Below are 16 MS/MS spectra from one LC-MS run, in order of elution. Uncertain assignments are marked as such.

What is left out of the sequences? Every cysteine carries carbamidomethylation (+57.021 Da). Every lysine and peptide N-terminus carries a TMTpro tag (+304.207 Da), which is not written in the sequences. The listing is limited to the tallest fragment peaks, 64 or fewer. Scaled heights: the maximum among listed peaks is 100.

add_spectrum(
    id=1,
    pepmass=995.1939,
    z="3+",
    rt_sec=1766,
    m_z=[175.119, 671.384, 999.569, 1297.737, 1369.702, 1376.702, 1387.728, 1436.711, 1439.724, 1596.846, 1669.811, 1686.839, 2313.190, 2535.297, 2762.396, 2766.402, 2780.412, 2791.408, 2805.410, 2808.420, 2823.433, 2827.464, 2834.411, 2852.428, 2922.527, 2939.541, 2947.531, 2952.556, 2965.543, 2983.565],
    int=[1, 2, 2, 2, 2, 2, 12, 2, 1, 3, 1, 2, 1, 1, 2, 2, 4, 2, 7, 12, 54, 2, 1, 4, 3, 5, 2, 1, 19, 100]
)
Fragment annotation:
  175.119 y1+
  671.384 y6+
  999.569 y9+
  1297.737 b9+
  1387.728 y13+
  1596.846 b12+
  1669.811 y16-NH3+
  1686.839 y16+
  2313.190 b19+
  2535.297 y23+
  2983.565 precursor+
Rank 1: GSSGGSGAKPSDTASEATRPATLNR
Chance of being right: 90%
Explained intensity: 50%; Backbone bonds with an ion: 6 of 24

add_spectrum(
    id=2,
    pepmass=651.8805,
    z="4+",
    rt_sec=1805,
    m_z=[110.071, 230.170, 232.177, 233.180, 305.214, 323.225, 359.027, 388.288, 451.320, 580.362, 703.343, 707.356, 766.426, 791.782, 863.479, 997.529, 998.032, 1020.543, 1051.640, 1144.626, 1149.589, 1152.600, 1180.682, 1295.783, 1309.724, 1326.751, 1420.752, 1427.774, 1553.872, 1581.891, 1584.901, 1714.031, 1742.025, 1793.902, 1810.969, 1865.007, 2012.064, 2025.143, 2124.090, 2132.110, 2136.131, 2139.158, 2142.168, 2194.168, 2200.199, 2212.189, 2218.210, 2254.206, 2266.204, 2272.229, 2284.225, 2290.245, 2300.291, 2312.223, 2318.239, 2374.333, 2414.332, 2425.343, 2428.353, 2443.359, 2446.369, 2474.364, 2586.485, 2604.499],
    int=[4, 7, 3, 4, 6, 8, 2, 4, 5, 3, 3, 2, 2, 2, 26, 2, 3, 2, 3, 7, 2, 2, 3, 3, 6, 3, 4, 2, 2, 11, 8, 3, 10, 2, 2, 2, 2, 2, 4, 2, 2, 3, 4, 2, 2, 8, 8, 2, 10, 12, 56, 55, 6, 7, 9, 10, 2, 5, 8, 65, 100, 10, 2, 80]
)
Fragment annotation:
  305.214 intact tag
  451.320 y1+
  580.362 y2+
  766.426 y4+
  863.479 y5+
  1051.640 b4+
  1180.682 b5+
  1295.783 y6+
  1309.724 b6+
  1553.872 y8+
  1714.031 a7+
  1742.025 b7+
  1810.969 y10+
  2025.143 b10+
  2604.499 precursor+
Rank 1: GKQEEEKPGEEK
Chance of being right: 90%
Explained intensity: 24%; Backbone bonds with an ion: 8 of 11

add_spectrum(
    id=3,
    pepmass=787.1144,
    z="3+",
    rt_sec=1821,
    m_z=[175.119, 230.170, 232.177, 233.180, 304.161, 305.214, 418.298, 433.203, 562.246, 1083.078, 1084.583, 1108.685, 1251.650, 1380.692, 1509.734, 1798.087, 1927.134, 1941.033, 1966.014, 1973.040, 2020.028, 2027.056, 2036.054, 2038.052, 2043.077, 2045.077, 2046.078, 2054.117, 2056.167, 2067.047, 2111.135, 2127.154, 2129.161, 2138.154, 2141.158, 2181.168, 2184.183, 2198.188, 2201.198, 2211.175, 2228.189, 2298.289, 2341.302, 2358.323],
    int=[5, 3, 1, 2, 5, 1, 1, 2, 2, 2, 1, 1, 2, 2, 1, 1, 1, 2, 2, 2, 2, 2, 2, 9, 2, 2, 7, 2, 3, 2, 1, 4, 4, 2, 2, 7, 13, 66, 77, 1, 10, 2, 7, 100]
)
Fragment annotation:
  175.119 y1+
  304.161 y2+
  305.214 intact tag
  418.298 b1+
  433.203 y3+
  562.246 y4+
  1108.685 b4+
  1251.650 y7+
  1380.692 y8+
  1509.734 y9+
  1798.087 b7+
  1927.134 b8+
  2056.167 b9+
Rank 1: LKEEQKEEEER
Chance of being right: 90%
Explained intensity: 8%; Backbone bonds with an ion: 8 of 10

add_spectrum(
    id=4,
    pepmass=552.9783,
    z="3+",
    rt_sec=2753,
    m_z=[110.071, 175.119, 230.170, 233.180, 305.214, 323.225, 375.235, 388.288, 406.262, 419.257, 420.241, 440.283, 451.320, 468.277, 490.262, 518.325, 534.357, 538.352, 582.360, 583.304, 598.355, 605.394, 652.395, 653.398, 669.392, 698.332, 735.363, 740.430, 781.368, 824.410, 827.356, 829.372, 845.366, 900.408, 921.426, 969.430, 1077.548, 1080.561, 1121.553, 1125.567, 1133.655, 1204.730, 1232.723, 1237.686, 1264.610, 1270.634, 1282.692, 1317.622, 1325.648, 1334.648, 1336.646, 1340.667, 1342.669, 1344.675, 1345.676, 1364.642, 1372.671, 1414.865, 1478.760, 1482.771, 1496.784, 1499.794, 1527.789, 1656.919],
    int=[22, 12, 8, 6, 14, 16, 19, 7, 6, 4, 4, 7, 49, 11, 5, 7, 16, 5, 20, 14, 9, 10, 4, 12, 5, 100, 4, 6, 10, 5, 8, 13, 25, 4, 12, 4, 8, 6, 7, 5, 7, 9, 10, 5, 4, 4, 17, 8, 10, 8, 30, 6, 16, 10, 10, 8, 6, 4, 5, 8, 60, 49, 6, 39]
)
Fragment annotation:
  175.119 y1+
  305.214 intact tag
  375.235 y3+
  420.241 b1+
  490.262 y4+
  1237.686 y7+
  1282.692 b5+
  1656.919 precursor+
Rank 1: DKWEDLSR
Chance of being right: 90%
Explained intensity: 14%; Backbone bonds with an ion: 4 of 7

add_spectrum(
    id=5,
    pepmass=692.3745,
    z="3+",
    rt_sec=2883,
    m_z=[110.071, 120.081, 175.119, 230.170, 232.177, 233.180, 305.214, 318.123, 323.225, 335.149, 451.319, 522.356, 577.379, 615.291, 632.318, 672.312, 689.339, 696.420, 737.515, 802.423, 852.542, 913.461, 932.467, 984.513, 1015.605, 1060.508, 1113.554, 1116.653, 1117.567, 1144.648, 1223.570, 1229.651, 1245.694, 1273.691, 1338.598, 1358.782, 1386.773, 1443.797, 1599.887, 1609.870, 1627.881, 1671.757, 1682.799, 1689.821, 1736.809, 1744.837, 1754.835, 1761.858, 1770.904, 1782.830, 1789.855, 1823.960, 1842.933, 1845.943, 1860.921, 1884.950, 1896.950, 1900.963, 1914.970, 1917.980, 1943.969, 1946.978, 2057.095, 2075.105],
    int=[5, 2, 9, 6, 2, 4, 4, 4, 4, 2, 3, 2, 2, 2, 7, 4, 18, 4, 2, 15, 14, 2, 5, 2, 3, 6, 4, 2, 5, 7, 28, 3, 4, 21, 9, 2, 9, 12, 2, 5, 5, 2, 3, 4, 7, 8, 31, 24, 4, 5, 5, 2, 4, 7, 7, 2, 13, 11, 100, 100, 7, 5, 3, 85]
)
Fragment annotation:
  175.119 y1+
  305.214 intact tag
  318.123 y2-NH3+
  335.149 y2+
  615.291 y5-NH3+
  632.318 y5+
  672.312 y6-NH3+
  689.339 y6+
  737.515 b1+
  802.423 y7+
  852.542 b2+
  913.461 y8-H2O+
  1015.605 b3+
  1060.508 y9+
  1116.653 a4+
  1144.648 b4+
  1223.570 y10+
  1245.694 a5+
  1273.691 b5+
  1338.598 y11+
  1358.782 a6+
  1386.773 b6+
  1443.797 b7+
  1599.887 a9+
  1609.870 b9-H2O+
  1627.881 b9+
  2075.105 precursor+
Rank 1: KDYEEIGPSICR
Chance of being right: 99%
Explained intensity: 41%; Backbone bonds with an ion: 10 of 11

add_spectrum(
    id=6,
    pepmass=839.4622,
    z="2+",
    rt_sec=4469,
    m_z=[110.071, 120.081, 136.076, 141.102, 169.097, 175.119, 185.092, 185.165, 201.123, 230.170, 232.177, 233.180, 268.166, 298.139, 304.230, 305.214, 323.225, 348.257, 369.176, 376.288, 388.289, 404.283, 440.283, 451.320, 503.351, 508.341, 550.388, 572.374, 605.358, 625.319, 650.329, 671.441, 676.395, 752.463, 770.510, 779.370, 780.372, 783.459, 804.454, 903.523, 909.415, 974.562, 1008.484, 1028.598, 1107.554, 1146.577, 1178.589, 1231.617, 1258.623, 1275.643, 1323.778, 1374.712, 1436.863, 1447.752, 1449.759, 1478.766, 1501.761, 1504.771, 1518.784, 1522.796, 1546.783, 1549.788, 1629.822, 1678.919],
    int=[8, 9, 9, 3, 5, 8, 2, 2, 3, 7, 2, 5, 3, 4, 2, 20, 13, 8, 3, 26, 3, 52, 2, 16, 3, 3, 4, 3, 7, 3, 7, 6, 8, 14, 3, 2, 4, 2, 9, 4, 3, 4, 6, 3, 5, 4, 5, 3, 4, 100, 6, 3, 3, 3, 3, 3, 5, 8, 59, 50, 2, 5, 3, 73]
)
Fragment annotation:
  175.119 y1+
  305.214 intact tag
  376.288 a1+
  404.283 b1+
  572.374 b3+
  650.329 y5+
  671.441 b4+
  770.510 b5+
  779.370 y6+
  1028.598 b7+
Rank 1: VPAVVEELCTTR
Chance of being right: 99%
Explained intensity: 19%; Backbone bonds with an ion: 7 of 11

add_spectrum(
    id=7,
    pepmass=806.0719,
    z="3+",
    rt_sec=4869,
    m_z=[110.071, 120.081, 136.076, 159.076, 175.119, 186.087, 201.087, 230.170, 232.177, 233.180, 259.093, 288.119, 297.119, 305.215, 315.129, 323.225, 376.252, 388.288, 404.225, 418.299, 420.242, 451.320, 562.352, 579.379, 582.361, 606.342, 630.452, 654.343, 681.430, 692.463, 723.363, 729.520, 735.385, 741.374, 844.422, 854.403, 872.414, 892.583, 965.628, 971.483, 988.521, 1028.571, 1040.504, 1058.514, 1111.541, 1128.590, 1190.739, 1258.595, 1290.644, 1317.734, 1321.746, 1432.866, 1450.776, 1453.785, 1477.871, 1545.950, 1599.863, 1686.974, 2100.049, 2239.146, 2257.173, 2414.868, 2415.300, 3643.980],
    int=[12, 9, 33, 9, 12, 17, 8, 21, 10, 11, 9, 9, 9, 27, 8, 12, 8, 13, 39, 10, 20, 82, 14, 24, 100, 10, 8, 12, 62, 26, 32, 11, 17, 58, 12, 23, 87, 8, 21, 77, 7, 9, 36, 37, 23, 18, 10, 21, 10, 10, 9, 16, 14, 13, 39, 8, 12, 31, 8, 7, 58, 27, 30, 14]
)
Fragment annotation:
  120.081 imm. F
  136.076 imm. Y
  159.076 internal SA
  186.087 internal GQ
  201.087 internal AE
  259.093 internal EE
  288.119 internal SAE
  297.119 internal EGQ-H2O
  305.215 intact tag
  315.129 internal EGQ
  420.242 b1+
  451.320 y1+
  582.361 y2+
  654.343 b3+
  681.430 y3+
  723.363 y10++
  741.374 b4+
  844.422 a5+
  854.403 b5-H2O+
  872.414 b5+
  971.483 b6+
  1040.504 b7-H2O+
  1058.514 b7+
  1111.541 b8-H2O+
  1258.595 b9+
Rank 1: DFSSMVSAEEGQYVMK
Chance of being right: 99%
Explained intensity: 56%; Backbone bonds with an ion: 10 of 15

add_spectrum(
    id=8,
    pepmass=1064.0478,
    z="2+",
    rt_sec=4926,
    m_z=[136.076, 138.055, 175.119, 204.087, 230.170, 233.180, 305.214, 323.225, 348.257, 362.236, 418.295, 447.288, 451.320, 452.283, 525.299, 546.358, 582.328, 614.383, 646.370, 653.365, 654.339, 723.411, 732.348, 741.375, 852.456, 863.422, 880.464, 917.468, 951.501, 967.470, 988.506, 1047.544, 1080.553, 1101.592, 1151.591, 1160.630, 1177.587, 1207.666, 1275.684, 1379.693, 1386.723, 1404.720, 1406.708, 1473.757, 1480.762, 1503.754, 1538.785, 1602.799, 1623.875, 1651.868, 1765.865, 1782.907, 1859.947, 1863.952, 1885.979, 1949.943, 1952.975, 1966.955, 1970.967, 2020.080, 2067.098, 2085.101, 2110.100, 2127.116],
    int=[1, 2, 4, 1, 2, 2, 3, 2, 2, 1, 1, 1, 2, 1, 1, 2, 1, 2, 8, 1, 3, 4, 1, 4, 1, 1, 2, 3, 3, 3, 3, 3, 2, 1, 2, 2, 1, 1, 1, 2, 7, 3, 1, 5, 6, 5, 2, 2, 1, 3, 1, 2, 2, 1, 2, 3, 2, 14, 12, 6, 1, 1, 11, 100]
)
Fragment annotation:
  136.076 imm. Y
  175.119 y1+
  305.214 intact tag
  362.236 b1+
  525.299 b2+
  654.339 b3+
  732.348 y6-NH3+
  741.375 b4+
  863.422 y7+
  967.470 b6+
  1047.544 y9+
  1080.553 b7+
  1151.591 b8+
  1160.630 y10+
  1386.723 y12+
  1473.757 y13+
  1602.799 y14+
  1765.865 y15+
  1952.975 b15+
Rank 1: GYESPEIALNCGIMLR
Chance of being right: 99%
Explained intensity: 18%; Backbone bonds with an ion: 9 of 15

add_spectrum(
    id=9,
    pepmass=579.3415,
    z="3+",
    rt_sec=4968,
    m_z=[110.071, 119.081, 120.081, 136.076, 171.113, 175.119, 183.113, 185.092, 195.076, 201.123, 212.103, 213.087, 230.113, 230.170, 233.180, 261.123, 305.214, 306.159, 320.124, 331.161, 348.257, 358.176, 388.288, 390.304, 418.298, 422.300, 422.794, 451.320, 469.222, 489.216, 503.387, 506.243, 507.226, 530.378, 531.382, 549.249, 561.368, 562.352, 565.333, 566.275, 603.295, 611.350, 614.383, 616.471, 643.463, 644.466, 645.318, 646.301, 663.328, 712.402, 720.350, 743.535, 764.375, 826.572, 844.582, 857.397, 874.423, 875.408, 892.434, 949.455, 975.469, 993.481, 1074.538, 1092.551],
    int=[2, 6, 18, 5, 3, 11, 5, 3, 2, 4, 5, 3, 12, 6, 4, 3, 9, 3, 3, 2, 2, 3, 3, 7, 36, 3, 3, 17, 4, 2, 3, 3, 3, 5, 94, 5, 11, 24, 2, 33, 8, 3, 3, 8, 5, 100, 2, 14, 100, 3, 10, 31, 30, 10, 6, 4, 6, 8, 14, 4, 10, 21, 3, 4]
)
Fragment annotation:
  136.076 imm. Y
  175.119 y1+
  183.113 internal VT-H2O
  201.123 internal VT
  212.103 internal TQ-H2O
  230.113 internal TQ
  261.123 internal PY
  305.214 intact tag
  306.159 y2+
  331.161 internal TQT
  358.176 internal PPY
  390.304 a1+
  418.298 b1+
  469.222 y3+
  489.216 internal PPYM
  503.387 a2+
  531.382 b2+
  549.249 y4-NH3+
  566.275 y4+
  616.471 a3+
  644.466 b3+
  646.301 y5-NH3+
  663.328 y5+
  743.535 b4+
  764.375 y6+
  826.572 b5-H2O+
  844.582 b5+
  874.423 y7-H2O+
  875.408 y7-NH3+
  892.434 y7+
  975.469 y8-H2O+
  993.481 y8+
  1074.538 y9-H2O+
  1092.551 y9+
Rank 1: ILIVTQTPPYMR
Chance of being right: 99%
Explained intensity: 79%; Backbone bonds with an ion: 11 of 11

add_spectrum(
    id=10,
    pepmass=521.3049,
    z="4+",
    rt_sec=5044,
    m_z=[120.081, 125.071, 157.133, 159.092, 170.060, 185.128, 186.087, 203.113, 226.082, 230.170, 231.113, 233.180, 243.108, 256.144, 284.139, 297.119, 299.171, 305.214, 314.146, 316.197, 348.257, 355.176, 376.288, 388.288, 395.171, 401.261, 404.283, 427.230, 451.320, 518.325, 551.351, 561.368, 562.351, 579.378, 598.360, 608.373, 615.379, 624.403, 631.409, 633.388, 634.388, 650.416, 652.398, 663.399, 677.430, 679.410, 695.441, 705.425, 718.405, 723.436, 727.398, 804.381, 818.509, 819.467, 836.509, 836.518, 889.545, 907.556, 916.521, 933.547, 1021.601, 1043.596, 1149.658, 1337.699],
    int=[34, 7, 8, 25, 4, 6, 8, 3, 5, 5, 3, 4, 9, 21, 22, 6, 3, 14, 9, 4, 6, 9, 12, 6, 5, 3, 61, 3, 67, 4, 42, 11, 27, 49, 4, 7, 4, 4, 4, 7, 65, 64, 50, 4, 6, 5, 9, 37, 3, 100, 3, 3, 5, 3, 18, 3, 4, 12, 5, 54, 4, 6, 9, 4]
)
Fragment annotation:
  120.081 imm. F
  157.133 internal AI-CO
  159.092 imm. W
  185.128 internal AI
  186.087 internal AN
  243.108 internal NQ
  256.144 internal PW-CO
  284.139 internal PW
  299.171 internal IAN
  305.214 intact tag
  314.146 internal ANQ
  355.176 internal PWA
  376.288 a1+
  404.283 b1+
  427.230 internal IANQ
  451.320 y1+
  551.351 b2+
  561.368 y2-H2O+
  562.351 y2-NH3+
  579.378 y2+
  624.403 a3+
  633.388 y3-NH3+
  634.388 b3-H2O+
  650.416 y3+
  652.398 b3+
  695.441 a4+
  705.425 b4-H2O+
  723.436 b4+
  818.509 b5-H2O+
  819.467 y4-NH3+
  836.518 b5+
  889.545 b6-H2O+
  907.556 b6+
  916.521 y5-NH3+
  933.547 y5+
  1021.601 b7+
  1149.658 b8+
Rank 1: VFTAIANQPWAQK
Chance of being right: 99%
Explained intensity: 87%; Backbone bonds with an ion: 11 of 12

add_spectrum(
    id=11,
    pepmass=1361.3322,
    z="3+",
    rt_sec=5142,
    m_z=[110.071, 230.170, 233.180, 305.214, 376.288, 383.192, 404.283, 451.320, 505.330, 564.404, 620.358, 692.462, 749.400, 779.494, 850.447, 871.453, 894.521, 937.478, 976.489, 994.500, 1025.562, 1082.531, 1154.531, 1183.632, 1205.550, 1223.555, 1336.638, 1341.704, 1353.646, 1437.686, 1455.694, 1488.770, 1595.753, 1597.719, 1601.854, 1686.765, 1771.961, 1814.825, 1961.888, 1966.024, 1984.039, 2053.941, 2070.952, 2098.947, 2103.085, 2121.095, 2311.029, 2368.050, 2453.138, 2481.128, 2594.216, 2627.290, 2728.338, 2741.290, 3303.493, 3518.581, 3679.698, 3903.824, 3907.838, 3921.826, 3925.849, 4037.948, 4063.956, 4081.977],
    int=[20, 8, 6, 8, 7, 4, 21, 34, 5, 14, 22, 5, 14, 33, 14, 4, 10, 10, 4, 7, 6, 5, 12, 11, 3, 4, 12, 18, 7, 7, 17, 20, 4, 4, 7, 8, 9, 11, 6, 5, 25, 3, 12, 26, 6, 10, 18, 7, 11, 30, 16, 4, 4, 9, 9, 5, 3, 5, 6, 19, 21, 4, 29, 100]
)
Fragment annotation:
  110.071 imm. H
  305.214 intact tag
  376.288 a1+
  383.192 internal PDGL
  404.283 b1+
  451.320 y1+
  505.330 b2+
  564.404 y2+
  620.358 b3+
  692.462 y3+
  749.400 b4+
  779.494 y4+
  850.447 b5+
  894.521 y5+
  937.478 b6+
  976.489 b7-H2O+
  994.500 b7+
  1025.562 y6+
  1154.531 b8+
  1183.632 y8+
  1223.555 b9-H2O+
  1336.638 b10-H2O+
  1341.704 y10+
  1437.686 b11-H2O+
  1455.694 b11+
  1488.770 y11+
  1597.719 b12-H2O+
  1601.854 y12+
  1686.765 b13+
  1771.961 y14+
  1814.825 b14+
  1961.888 b15+
  1966.024 y16-H2O+
  1984.039 y16+
  2070.952 a16+
  2098.947 b16+
  2103.085 y17-H2O+
  2121.095 y17+
  2311.029 b18+
  2368.050 b19+
  2453.138 a20+
  2481.128 b20+
  2594.216 b21+
  2627.290 y21+
  2728.338 y22+
  2741.290 b22+
  3303.493 b28+
  3518.581 b30+
  4081.977 precursor+
Rank 1: VTDETSGCSLTCAQFHPDGLIFGTGTMDSQIK
Chance of being right: 99%
Explained intensity: 84%; Backbone bonds with an ion: 26 of 31

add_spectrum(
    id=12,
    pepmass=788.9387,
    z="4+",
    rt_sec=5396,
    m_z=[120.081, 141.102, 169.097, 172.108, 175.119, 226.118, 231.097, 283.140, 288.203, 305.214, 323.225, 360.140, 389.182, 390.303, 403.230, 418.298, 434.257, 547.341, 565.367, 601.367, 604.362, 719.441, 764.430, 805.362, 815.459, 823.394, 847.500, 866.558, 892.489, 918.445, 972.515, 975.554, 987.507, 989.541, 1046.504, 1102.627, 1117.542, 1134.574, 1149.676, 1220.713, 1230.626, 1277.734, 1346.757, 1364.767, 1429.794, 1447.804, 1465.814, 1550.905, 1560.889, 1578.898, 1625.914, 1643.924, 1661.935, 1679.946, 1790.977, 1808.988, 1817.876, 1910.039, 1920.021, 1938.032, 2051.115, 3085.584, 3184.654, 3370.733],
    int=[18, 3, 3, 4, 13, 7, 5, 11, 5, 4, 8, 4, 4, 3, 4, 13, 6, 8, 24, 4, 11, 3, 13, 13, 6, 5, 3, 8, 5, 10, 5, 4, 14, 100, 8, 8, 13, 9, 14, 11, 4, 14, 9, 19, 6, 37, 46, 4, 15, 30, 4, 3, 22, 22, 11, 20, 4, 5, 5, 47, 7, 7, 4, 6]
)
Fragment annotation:
  175.119 y1+
  226.118 internal PQ
  231.097 internal TE
  288.203 y2+
  305.214 intact tag
  360.140 internal TEE
  389.182 internal PQY
  601.367 y5+
  764.430 y6+
  866.558 b2+
  892.489 y7+
  972.515 y8-NH3+
  989.541 y8+
  1102.627 y9+
  1149.676 b5+
  1220.713 b6+
  1277.734 b7+
  1346.757 b8-H2O+
  1364.767 b8+
  1447.804 b9-H2O+
  1465.814 b9+
  1550.905 a10+
  1560.889 b10-H2O+
  1578.898 b10+
  1661.935 b11-H2O+
  1679.946 b11+
  1790.977 b12-H2O+
  1808.988 b12+
  1910.039 a13+
  1920.021 b13-H2O+
  1938.032 b13+
  2051.115 b14+
Rank 1: KEPGEAGSTITEELIPQYLAELR
Chance of being right: 99%
Explained intensity: 68%; Backbone bonds with an ion: 17 of 22

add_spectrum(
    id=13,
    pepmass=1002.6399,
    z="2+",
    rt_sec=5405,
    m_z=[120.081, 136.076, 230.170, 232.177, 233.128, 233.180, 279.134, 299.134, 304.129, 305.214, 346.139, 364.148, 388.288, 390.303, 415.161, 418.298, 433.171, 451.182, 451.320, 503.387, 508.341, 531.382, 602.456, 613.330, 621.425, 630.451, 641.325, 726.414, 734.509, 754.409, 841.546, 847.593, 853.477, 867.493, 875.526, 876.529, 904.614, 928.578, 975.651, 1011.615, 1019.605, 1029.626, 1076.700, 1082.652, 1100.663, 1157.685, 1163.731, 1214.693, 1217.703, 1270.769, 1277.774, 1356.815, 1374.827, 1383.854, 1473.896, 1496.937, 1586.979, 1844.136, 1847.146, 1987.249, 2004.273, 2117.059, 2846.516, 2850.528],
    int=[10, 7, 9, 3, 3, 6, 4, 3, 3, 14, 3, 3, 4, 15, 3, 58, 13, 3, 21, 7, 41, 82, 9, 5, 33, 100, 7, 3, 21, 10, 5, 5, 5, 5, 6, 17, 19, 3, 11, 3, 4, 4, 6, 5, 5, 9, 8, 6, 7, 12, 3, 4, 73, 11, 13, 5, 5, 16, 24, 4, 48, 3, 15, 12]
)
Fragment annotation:
  299.134 internal PNS
  305.214 intact tag
  390.303 a1+
  418.298 b1+
  451.320 y1+
  503.387 a2+
  508.341 y2+
  531.382 b2+
  602.456 a3+
  621.425 y3+
  630.451 b3+
  734.509 y4+
  841.546 b5+
  847.593 y5+
  904.614 y6+
  928.578 b6+
  975.651 y7+
  1011.615 b7-H2O+
  1029.626 b7+
  1076.700 y8+
  1082.652 b8-H2O+
  1100.663 b8+
  1157.685 b9+
  1163.731 y9+
  1270.769 b10+
  1277.774 y10+
  1356.815 y11-H2O+
  1374.827 y11+
  1383.854 b11+
  1473.896 y12+
  1496.937 b12+
  1586.979 y13+
  2004.273 precursor+
Rank 1: IIVPNSTAGLIIGK
Chance of being right: 60%
Also possible: LIVPNSTAGLIIGK (35%)
I/L variants: identical fragment masses.

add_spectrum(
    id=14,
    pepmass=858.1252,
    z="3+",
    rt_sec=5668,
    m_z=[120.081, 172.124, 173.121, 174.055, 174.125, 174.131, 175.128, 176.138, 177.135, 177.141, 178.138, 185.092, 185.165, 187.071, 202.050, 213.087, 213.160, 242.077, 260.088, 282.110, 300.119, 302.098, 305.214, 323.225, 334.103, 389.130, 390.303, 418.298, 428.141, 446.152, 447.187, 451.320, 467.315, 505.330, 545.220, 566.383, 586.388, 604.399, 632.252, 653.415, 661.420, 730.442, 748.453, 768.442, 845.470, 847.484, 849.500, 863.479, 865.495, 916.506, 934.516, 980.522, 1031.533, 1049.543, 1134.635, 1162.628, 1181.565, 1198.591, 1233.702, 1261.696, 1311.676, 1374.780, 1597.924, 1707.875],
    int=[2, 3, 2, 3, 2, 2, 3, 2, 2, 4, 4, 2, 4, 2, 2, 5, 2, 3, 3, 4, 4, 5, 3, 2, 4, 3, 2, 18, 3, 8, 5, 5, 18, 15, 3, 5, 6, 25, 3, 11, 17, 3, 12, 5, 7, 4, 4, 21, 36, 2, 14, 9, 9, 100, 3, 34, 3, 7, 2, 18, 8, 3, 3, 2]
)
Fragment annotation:
  120.081 imm. F
  305.214 intact tag
  389.130 internal TDDG
  390.303 a1+
  418.298 b1+
  451.320 y1+
  847.484 b6-H2O+
  865.495 b6+
  980.522 b7+
  1049.543 y17++
  1707.875 y13+
Rank 1: IGAAFTDDGFAM[Oxidation]GVAYTLK
Chance of being right: 75%

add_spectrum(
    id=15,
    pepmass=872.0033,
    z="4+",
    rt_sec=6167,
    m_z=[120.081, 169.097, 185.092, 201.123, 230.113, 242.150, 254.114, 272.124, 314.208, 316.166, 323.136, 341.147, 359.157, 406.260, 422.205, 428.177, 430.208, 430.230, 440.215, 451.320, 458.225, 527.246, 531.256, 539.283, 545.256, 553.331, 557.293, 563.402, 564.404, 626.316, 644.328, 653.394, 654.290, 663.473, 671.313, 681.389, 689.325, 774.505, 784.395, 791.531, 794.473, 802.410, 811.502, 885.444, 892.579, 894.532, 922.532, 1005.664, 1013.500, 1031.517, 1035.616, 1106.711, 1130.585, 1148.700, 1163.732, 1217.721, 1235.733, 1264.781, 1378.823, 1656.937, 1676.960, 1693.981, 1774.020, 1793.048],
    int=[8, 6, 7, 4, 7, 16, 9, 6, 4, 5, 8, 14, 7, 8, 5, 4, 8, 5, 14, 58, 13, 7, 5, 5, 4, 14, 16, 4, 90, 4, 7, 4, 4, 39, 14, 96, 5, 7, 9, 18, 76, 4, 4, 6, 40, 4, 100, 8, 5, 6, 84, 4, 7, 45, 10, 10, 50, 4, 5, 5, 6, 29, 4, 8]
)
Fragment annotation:
  120.081 imm. F
  169.097 internal PA
  185.092 internal SP
  201.123 internal LS
  230.113 internal TQ
  242.150 internal QL
  254.114 internal SPS-H2O
  272.124 internal SPS
  314.208 internal LLS
  316.166 internal PAF
  359.157 internal SPSS
  406.260 b1+
  430.208 internal PAFN
  451.320 y1+
  458.225 internal PSSSV
  531.256 internal PAFNT
  553.331 b2+
  557.293 internal PSSSVV
  564.404 y2+
  653.394 a3+
  663.473 y3+
  681.389 b3+
  774.505 y4-NH3+
  791.531 y4+
  794.473 b4+
  892.579 y5+
  894.532 a5+
  922.532 b5+
  1005.664 y6+
  1035.616 b6+
  1106.711 y7+
  1148.700 b7+
  1163.732 y8+
  1217.721 b8-H2O+
  1235.733 b8+
  1264.781 y9+
  1378.823 y10+
  1676.960 y13-NH3+
  1693.981 y13+
  1774.020 b14-H2O+
  1793.048 y14+
Rank 1: TFQLQLLSPSSSVVPAFNTGTITQVIK
Chance of being right: 99%
Explained intensity: 86%; Backbone bonds with an ion: 20 of 26

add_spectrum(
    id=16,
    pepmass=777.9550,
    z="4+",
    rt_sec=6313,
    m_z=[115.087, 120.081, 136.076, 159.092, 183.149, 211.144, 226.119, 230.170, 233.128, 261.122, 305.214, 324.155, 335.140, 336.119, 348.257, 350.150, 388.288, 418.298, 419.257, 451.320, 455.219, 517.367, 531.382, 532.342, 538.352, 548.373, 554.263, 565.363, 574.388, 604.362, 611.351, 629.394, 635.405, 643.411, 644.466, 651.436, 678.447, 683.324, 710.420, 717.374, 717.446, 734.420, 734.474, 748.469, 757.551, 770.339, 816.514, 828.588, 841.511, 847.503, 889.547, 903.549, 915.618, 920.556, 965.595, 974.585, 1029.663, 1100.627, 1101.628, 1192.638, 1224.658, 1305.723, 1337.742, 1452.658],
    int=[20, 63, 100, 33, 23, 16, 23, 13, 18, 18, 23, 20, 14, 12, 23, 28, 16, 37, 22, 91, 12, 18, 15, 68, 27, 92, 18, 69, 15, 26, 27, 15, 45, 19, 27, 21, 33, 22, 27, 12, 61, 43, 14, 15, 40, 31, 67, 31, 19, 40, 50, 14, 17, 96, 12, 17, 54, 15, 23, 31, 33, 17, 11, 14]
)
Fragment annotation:
  120.081 imm. F
  305.214 intact tag
  451.320 y1+
  548.373 y2+
  604.362 b3+
  635.405 y3+
  717.446 b4+
  734.474 y4+
  816.514 b5+
  903.549 b6+
  974.585 b7+
Rank 1: EIGLVSACGIIVGNIIGSGIFVSPK
Chance of being right: 90%
Explained intensity: 26%; Backbone bonds with an ion: 9 of 24

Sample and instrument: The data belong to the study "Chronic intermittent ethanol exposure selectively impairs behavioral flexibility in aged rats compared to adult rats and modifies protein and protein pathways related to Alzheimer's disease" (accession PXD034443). This one is from Rattus norvegicus. Proteolysis was carried out with trypsin. Instrument: Q Exactive HF.